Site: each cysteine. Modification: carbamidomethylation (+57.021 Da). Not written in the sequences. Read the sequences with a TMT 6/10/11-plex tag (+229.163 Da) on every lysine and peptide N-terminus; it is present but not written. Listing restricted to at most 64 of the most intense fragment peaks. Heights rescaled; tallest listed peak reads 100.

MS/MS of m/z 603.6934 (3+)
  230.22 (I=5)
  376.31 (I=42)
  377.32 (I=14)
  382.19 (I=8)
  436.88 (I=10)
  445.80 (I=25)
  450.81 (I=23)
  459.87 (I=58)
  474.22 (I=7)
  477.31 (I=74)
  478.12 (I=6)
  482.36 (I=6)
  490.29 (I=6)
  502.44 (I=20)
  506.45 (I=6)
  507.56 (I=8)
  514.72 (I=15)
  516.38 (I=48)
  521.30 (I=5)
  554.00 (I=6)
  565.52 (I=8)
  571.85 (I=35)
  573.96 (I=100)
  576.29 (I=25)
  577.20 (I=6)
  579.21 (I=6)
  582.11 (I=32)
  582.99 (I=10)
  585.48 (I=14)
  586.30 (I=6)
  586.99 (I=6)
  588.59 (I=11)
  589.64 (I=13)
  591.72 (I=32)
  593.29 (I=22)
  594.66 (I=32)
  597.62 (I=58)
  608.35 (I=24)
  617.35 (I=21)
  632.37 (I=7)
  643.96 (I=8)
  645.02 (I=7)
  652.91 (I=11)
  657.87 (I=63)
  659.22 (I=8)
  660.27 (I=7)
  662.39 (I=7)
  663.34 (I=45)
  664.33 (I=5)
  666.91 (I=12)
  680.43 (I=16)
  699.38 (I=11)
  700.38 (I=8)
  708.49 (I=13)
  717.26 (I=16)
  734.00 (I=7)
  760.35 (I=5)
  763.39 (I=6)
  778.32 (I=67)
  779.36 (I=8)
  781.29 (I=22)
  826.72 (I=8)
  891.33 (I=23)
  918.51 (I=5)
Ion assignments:
mz,ion
376.31,y1
377.32,y1 iso1
450.81,b6-H2O^2
459.87,b6^2
477.31,y2
478.12,y2 iso1
514.72,y7^2
516.38,b7^2
565.52,y8^2
573.96,b8^2
576.29,y3
577.20,y3 iso1
597.62,parent-H2O^3
608.35,b9-H2O^2
617.35,b9^2
657.87,b10-H2O^2
662.39,b4-H2O
663.34,y4
664.33,y4 iso1
666.91,b10^2
680.43,b4
708.49,b11-H2O^2
717.26,b11^2
734.00,y11^2
760.35,y5-H2O
763.39,b5-H2O
778.32,y5
779.36,y5 iso1
781.29,b5
891.33,y6
918.51,b6
Proposed peptide: IHSLTHLDSVTK (confidence 99%)
Molecular formula: C75[13C]8H139N19[15N]2O23; Explained intensity: 68%; Cleavages seen: 9 of 11; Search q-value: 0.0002; From protein: Lys-63-specific deubiquitinase BRCC36 (Brcc3, P46737); Precursor neutral mass: 1808.058 Da

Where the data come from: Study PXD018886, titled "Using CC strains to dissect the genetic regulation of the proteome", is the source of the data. The specimen is from Mus musculus. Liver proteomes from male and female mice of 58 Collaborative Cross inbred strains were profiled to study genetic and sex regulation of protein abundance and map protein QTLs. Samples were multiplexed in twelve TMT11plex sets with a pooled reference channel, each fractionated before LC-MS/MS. The sample: material: liver; strain: Collaborative Cross inbred strains (mixed); mixed: 10 Collaborative Cross mice of both sexes plus pooled reference channel. Digestion enzyme: trypsin. Tandem mass spectra were obtained on Orbitrap Fusion Lumos by means of CID fragmentation. Expect fragment mass errors of up to 0.5 m/z.